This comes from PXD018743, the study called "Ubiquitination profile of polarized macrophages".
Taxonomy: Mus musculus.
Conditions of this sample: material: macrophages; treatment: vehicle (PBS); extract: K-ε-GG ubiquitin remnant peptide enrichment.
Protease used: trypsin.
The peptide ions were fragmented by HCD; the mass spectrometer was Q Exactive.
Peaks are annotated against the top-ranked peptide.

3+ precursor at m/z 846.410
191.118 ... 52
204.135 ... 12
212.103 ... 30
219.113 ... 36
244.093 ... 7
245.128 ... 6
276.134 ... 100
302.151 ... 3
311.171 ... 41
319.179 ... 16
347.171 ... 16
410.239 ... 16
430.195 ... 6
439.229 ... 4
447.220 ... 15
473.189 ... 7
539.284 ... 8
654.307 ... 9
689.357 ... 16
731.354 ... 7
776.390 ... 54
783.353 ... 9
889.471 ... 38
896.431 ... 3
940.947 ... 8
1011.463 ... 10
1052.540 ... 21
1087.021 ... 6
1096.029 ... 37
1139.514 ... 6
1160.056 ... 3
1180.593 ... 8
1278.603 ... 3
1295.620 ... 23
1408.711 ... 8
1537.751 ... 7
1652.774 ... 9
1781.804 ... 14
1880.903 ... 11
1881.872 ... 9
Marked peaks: y2 +GK 204.135, y4 +QD 447.220, y5 +K[GG] 689.357, y6 +S 776.390, y7 +L 889.471, y8 +Y 1052.540, y9 +Q 1180.593, y10 +D 1295.620, y11 +I 1408.711, y12 +E 1537.751, y13 +D 1652.774, y14 +E 1781.804, y15²⁺ +V 940.947, y18²⁺ +PNV 1096.029, y20²⁺ +GA 1160.056, b2 +AF 219.113, b3 +G 276.134, b4 +A 347.171, y4-NH3 430.195, y10-NH3 1278.603, y18-H2O²⁺ 1087.021, a2 191.118, a4 319.179, internal PN 212.103, internal DQ 244.093, internal PNV 311.171, internal PNVV 410.239, internal VEDE 473.189, internal PNVVE 539.284, internal PNVVED 654.307
Proposed peptide: AFGAPNVVEDEIDQYLSK[GG]QDGK - 99%
Modifications: a diglycine remnant of ubiquitin on K18 | Elemental formula: C110H169N29O40 | Calculated monoisotopic mass: 2536.2082 Da | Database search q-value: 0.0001 | Protein match: Nuclear protein localization protein 4 homolog (Nploc4, P60670) | Protein's organism: Mus musculus | Neutral mass: 2536.208 Da